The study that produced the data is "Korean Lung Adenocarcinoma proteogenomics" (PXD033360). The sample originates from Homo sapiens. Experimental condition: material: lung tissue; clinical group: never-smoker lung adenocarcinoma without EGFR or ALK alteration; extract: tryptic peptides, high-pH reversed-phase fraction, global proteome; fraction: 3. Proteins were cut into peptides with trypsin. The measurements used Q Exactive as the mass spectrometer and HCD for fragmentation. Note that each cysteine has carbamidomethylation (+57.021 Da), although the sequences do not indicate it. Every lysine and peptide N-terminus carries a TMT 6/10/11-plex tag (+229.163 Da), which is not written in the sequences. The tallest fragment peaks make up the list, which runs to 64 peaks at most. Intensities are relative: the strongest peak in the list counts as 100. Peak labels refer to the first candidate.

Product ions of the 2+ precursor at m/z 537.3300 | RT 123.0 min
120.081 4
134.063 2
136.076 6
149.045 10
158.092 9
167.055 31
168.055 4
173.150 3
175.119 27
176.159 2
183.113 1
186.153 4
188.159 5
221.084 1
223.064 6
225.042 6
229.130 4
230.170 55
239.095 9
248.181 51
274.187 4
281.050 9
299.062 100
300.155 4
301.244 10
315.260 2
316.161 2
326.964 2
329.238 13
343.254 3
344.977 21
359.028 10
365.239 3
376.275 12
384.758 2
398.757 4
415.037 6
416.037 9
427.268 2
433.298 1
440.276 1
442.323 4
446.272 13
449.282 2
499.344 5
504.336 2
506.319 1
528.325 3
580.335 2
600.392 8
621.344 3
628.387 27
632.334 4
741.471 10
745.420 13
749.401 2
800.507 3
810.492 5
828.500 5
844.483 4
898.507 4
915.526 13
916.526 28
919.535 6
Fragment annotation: y1 = 175.119 | y4 = 446.272 | y6 = 632.334 | y7 = 745.420 | b1 = 329.238 | b2 = 442.323 | b3 = 499.344 | b4 = 628.387 | b5 = 741.471 | b6 = 828.500 | y1-NH3 = 158.092 | y2-NH3 = 229.130 | y3-NH3 = 316.161 | b6-H2O = 810.492 | a1 = 301.244 | a4 = 600.392 | a6 = 800.507 | precursor-H2O++ = 528.325 | int LGE = 300.155 | tag ion = 230.170
Top candidate: VLGELSAR (99%)
Mods: only the fixed ones
Chemical formula: C44[13C]4H85N12[15N]O14
Theoretical neutral mass: 1072.6443 Da
Precursor error: +1.0 ppm
Backbone bonds with an ion: 7 of 7
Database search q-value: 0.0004
Protein's organism: Homo sapiens
Neutral mass: 1072.645 Da